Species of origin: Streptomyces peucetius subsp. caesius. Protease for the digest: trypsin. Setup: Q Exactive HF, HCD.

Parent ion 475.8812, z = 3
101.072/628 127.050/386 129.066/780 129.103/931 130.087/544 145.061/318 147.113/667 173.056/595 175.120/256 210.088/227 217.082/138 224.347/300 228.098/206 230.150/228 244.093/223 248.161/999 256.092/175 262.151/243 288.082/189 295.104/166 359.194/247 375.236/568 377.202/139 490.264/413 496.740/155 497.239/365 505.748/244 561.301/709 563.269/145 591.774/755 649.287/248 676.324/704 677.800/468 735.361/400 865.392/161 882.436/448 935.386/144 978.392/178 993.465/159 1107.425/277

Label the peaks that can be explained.
147.11 y1, 248.16 y2, 377.20 y3, 735.36 y6, 882.44 y7, 505.75 y8²⁺, 563.27 y9²⁺, 591.77 y10²⁺, 649.29 y11²⁺, 677.80 y12²⁺, 129.07 b2, 244.09 b3, 129.10 y1-H2O, 130.09 y1-NH3, 230.15 y2-H2O, 359.19 y3-H2O, 993.47 y8-NH3, 496.74 y8-H2O²⁺, 497.24 y8-NH3²⁺, 101.07 a2, 145.06 internal-GD-CO, 173.06 internal-GD, 288.08 internal-DGD

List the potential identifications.
  AGDGDQFSRDETK (prob. 0.99)

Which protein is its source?
LPXTG cell wall anchor domain-containing protein (OGH68_01680, A0ABY6I0D8), residues 105 to 117.

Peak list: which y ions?
y1, y2, y3, y6, y7, y8, y9, y10, y11 and y12.

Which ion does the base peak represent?
At m/z 248.161: y2, corresponding to the last 2 residues (TK), charge 1+.